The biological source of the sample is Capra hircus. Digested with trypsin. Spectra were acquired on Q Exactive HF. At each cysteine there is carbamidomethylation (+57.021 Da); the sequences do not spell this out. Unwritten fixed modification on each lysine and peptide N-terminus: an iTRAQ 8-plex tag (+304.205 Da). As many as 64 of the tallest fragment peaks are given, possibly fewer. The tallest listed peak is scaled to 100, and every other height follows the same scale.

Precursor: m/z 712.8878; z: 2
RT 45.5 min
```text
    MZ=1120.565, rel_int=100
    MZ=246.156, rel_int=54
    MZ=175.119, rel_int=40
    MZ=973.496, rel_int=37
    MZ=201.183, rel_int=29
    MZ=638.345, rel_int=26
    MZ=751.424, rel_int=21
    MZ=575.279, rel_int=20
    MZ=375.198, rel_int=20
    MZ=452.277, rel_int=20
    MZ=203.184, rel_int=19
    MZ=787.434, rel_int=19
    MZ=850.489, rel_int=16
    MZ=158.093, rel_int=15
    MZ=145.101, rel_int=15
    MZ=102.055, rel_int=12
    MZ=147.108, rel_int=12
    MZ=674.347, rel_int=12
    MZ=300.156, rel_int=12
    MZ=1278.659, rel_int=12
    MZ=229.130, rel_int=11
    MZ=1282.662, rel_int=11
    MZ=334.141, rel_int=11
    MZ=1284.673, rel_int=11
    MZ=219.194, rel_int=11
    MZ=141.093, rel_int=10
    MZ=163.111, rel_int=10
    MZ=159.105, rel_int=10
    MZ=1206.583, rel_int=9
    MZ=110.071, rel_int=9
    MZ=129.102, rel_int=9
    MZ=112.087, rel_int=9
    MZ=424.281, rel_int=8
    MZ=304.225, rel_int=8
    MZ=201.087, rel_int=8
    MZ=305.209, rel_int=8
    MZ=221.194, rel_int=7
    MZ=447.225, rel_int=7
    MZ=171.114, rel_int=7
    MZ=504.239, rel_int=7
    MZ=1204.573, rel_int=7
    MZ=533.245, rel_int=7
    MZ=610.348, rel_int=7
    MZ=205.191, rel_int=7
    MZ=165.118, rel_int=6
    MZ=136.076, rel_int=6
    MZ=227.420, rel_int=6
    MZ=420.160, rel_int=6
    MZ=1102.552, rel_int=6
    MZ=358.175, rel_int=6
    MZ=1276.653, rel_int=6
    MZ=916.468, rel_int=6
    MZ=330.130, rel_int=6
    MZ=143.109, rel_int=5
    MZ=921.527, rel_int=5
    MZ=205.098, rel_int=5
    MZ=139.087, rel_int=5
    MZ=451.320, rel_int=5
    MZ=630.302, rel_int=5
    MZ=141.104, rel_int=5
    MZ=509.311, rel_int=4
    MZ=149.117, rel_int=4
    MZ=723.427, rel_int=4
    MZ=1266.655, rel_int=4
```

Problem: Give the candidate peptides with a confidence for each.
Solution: FGELVAEEAR
Conf.: almost certain, 99%
Not ruled out: none found

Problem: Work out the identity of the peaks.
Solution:
| m/z | ion |
|---|---|
| 102.06 | imm E |
| 112.09 | imm R-NH3 |
| 158.09 | y1-NH3 |
| 171.11 | int(VA) |
| 175.12 | y1 |
| 201.09 | int(AE) |
| 229.13 | y2-NH3 |
| 246.16 | y2 |
| 300.16 | int(GEL) |
| 330.13 | int(AEE) |
| 358.18 | y3-NH3 |
| 375.20 | y3 |
| 424.28 | a1 |
| 452.28 | b1 |
| 504.24 | y4 |
| 509.31 | b2 |
| 575.28 | y5 |
| 610.35 | a3 |
| 638.35 | b3 |
| 674.35 | y6 |
| 751.42 | b4 |
| 787.43 | y7 |
| 850.49 | b5 |
| 916.47 | y8 |
| 921.53 | b6 |
| 973.50 | y9 |